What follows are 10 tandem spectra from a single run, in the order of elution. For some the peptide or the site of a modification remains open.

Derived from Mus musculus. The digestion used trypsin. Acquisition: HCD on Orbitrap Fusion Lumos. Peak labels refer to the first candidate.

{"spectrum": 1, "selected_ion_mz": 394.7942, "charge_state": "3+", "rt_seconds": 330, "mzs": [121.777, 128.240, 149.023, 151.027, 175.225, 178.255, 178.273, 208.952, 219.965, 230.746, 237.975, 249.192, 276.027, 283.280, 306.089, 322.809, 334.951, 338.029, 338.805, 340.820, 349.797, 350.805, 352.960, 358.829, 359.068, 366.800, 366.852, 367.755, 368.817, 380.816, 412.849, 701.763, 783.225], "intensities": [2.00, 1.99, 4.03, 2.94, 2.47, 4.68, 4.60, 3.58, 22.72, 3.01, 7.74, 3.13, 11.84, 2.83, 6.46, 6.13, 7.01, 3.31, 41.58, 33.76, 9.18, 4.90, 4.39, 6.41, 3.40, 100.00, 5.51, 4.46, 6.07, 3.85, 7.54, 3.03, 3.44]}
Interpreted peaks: nothing assigned
Candidate peptides: not identified
Precursor neutral mass: 1181.361 Da

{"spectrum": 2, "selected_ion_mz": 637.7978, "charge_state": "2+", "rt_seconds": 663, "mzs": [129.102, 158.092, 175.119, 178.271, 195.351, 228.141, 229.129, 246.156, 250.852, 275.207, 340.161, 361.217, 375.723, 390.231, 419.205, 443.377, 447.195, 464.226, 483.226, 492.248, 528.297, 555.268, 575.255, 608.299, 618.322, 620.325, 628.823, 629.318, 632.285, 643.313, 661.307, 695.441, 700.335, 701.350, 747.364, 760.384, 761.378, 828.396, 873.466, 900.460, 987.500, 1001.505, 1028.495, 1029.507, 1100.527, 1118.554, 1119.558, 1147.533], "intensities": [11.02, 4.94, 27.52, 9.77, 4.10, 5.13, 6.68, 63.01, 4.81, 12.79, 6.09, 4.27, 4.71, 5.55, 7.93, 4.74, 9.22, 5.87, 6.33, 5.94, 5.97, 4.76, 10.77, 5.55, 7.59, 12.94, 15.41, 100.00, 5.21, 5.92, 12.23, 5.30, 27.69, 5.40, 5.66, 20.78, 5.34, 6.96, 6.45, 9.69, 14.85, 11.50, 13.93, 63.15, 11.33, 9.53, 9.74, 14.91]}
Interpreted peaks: 175.119 y(1) +R; 643.313 y(6); 700.335 y(7) +G; 828.396 y(8) +Q; 483.226 y(9)^2+ +H; 447.195 b(4); 575.255 b(5) +Q; 632.285 b(6) +G; 158.092 y(1)-NH3; 419.205 a(4)
Candidate peptides:
1) [Gln->pyro-Glu]-QPTHQGGPAQDR, fair, 80%
Precursor neutral mass: 1273.581 Da

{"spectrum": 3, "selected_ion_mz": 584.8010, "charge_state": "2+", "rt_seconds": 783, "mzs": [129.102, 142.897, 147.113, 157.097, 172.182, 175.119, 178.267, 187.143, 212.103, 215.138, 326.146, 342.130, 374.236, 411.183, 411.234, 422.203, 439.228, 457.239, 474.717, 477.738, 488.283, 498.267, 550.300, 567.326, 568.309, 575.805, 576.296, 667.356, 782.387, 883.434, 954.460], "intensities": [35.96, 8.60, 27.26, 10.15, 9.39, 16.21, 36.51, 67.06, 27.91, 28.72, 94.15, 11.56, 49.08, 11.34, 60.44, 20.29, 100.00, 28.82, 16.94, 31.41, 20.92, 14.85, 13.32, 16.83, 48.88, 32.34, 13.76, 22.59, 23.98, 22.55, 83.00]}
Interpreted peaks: 175.119 y(1) +R; 667.356 y(5); 782.387 y(6) +D; 883.434 y(7) +T; 954.460 y(8) +A; 477.738 y(8)^2+; 215.138 b(2) +TL; 187.143 a(2); 575.805 parent-H2O^2+; 576.296 parent-NH3^2+
Candidate peptides:
1) TLATDSNKYR, good, 90%
Formula: C49H81N15O18; Share of listed intensity explained: 34%; Bonds covered: 5 of 9; Source protein: Interferon-related developmental regulator 2 (Ifrd2, Q9D8U0); Species: Mus musculus; Precursor neutral mass: 1167.587 Da

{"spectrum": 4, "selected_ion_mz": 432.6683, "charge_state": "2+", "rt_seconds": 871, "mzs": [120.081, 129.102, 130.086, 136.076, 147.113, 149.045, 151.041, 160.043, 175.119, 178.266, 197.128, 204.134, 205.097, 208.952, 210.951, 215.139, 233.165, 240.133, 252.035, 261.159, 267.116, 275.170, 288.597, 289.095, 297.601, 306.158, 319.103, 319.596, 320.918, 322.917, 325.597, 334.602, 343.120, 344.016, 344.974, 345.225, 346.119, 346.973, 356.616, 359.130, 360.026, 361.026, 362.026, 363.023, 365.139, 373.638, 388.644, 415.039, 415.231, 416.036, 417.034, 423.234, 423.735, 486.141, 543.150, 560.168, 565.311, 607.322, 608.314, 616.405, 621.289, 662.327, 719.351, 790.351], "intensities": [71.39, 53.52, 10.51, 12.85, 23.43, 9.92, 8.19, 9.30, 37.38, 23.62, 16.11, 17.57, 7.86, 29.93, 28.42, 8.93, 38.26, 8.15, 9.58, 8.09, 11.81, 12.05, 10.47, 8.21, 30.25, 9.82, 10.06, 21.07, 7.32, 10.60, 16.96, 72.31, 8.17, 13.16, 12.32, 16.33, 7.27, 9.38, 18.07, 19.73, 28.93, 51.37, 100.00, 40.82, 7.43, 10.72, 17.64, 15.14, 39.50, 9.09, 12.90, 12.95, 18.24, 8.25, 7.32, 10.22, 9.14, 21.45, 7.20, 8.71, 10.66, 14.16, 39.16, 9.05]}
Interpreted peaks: nothing assigned
Candidate peptides: no peptide assigned
Precursor neutral mass: 863.322 Da

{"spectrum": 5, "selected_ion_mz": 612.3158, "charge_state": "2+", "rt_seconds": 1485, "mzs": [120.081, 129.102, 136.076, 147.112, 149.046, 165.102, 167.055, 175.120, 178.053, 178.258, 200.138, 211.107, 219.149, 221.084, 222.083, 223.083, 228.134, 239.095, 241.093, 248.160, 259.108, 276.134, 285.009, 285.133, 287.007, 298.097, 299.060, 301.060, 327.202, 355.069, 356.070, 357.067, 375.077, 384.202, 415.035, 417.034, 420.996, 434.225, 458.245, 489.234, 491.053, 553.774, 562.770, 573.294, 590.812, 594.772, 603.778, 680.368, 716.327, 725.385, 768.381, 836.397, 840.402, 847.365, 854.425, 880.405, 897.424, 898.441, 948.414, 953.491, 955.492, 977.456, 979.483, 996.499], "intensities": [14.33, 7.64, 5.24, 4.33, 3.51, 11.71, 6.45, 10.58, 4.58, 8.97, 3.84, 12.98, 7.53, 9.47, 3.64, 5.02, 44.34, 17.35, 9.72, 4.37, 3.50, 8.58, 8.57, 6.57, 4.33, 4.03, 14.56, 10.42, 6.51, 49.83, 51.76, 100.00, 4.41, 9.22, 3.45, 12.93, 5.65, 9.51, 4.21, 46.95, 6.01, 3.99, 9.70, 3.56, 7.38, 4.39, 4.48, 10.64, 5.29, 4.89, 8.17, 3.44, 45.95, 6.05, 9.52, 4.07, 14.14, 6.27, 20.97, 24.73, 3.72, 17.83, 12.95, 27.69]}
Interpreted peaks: 175.120 y(1) +R; 840.402 y(7); 897.424 y(8) +G; 996.499 y(9) +V; 228.134 b(2) +LN; 327.202 b(3) +V; 880.405 y(8)-NH3; 211.107 b(2)-NH3; 200.138 a(2); 136.076 imm Y
Candidate peptides:
1) LNVGGC[Carbamidomethyl]IYTAR, tentative, 50%
Precursor neutral mass: 1222.617 Da

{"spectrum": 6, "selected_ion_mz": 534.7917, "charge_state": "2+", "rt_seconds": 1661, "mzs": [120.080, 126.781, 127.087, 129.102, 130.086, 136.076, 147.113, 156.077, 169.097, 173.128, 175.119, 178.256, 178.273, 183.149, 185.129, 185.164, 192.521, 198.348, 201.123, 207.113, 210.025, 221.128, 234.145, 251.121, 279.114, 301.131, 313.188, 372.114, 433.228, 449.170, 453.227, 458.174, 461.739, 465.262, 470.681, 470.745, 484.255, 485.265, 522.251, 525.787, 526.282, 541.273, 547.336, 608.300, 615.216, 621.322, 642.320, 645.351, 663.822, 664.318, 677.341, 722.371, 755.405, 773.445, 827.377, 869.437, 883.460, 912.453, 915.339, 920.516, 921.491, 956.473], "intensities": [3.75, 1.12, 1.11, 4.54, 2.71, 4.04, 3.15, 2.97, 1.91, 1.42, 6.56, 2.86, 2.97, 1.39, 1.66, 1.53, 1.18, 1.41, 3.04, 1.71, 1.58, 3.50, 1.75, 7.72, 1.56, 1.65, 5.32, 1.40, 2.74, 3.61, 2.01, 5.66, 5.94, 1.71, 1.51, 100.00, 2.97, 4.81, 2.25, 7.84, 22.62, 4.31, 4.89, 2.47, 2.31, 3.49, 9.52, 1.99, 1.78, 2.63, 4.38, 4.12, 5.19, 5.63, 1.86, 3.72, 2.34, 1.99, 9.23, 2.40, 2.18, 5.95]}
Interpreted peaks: nothing assigned
Candidate peptides: unidentified
Precursor neutral mass: 1067.569 Da

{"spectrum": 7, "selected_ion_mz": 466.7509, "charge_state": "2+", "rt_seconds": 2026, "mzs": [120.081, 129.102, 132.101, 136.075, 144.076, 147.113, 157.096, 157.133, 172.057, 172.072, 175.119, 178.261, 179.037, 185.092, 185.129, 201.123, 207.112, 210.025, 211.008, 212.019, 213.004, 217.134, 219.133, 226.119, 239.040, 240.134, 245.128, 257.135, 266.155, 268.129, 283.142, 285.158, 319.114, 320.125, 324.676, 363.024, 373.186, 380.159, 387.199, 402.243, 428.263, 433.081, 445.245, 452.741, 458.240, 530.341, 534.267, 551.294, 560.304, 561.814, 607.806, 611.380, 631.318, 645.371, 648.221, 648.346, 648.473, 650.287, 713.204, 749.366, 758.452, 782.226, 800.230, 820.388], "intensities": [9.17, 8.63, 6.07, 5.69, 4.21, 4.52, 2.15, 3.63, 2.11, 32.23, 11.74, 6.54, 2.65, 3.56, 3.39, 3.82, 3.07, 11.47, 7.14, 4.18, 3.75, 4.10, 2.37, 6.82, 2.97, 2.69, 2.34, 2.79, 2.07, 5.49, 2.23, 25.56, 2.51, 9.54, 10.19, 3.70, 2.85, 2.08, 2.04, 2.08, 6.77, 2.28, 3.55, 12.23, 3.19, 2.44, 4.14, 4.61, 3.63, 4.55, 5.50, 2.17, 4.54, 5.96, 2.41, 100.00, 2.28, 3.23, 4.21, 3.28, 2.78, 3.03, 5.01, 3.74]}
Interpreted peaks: 175.119 y(1) +R; 551.294 y(4) +FQT; 648.346 y(5) +P; 324.676 y(5)^2+; 172.072 b(2) +NG; 285.158 b(3) +I; 387.199 y(3)-NH3; 534.267 y(4)-NH3; 631.318 y(5)-NH3; 268.129 b(3)-NH3; 144.076 a(2); 458.240 parent-NH3^2+; 217.134 int. PF-CO; 245.128 int. PF; 373.186 int. PFQ; 120.081 imm F
Candidate peptides:
1) NGIPFQTR, tentative, 50%
Precursor neutral mass: 931.487 Da

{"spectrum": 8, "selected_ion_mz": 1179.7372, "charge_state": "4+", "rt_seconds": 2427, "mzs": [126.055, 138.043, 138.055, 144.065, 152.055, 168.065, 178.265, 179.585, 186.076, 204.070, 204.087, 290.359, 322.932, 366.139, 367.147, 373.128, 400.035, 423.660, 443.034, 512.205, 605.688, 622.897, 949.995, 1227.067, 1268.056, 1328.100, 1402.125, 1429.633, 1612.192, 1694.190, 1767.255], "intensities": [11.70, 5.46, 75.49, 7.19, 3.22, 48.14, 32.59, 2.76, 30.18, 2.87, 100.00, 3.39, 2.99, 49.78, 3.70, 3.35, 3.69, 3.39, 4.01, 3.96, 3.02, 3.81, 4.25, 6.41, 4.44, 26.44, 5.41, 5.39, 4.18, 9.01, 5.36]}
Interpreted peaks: nothing assigned
Candidate peptides: unknown
Precursor neutral mass: 4714.920 Da

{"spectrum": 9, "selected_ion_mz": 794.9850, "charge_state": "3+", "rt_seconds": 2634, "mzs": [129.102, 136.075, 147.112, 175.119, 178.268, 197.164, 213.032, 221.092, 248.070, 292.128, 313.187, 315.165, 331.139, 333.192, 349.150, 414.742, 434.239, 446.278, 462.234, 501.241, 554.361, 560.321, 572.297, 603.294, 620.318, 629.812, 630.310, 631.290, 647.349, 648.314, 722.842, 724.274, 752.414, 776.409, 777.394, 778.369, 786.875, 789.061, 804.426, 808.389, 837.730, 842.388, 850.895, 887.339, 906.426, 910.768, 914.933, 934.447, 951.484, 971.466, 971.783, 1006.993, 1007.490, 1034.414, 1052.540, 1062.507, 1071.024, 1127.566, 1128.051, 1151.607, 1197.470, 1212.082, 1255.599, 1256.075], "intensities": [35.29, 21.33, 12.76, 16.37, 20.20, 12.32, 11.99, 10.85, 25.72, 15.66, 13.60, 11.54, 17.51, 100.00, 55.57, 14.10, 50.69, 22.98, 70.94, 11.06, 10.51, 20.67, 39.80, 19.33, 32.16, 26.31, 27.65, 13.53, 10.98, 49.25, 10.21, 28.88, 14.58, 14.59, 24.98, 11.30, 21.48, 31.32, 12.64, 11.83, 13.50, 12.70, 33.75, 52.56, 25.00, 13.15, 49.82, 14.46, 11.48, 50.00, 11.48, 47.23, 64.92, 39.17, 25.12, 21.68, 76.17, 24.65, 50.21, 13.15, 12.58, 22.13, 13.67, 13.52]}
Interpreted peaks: 175.119 y(1) +R; 724.274 y(5); 887.339 y(6) +Y; 1034.414 y(7) +F; 1197.470 y(8) +Y; 136.075 imm Y
Candidate peptides:
1) VNHKEEDSC[Carbamidomethyl]SYFYC[Carbamidomethyl]MEER, good, 90%
Formula: C99H143N27O36S3; Share of listed intensity explained: 10%; Bonds covered: 5 of 17; Source protein: Murinoglobulin-1 (Mug1, P28665); Species: Mus musculus; Precursor neutral mass: 2381.933 Da
Likely co-fragmented peptide: GYAFVTFSNKQEAK [z=2] - 147.112 y(1); 221.092 b(2); 292.128 b(3); 804.426 y(7); 951.484 y(8); 1052.540 y(9); 1151.607 y(10)

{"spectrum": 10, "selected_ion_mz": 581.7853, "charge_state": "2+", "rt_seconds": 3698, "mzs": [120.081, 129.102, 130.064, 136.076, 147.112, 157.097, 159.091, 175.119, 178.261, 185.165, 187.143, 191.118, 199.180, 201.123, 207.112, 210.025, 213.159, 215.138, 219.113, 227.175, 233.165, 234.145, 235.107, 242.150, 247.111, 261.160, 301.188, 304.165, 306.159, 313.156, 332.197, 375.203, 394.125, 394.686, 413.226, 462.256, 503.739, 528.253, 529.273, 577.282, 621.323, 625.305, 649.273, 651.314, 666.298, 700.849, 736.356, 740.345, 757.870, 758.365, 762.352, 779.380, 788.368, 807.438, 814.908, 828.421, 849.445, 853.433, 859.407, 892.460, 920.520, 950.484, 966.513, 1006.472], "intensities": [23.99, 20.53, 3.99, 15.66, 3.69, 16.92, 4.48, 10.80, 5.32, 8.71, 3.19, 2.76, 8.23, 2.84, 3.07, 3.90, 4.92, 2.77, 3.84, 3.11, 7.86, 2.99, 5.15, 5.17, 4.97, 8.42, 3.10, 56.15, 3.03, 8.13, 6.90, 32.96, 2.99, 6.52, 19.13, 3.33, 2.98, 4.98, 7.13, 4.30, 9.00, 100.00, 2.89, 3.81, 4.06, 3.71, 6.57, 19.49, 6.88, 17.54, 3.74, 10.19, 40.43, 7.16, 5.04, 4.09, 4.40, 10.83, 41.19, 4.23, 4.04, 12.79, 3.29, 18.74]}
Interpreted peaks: nothing assigned
Candidate peptides: unassigned
Precursor neutral mass: 1161.556 Da